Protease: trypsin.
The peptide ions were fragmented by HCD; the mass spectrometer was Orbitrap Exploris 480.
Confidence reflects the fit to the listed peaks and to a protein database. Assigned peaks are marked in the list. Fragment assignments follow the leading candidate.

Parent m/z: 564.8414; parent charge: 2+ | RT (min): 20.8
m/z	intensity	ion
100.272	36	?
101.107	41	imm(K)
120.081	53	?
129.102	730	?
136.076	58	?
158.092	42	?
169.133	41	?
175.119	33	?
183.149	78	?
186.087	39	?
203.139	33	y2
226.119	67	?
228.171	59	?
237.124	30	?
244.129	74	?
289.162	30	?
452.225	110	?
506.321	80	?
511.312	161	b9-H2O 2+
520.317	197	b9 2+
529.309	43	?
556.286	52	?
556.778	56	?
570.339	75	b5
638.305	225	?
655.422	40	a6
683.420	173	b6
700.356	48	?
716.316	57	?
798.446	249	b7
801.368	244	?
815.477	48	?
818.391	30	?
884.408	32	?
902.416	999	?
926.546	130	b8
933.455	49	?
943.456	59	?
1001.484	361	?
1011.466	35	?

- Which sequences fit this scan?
  RIQTAIDKLA (0.99)
Looks chimeric with: KVTYWYGGR [z=2] - y1 175.119, b2 228.171, y3 289.162, y4 452.225, y5 638.305, y6 801.368, y7 902.416, y8 1001.484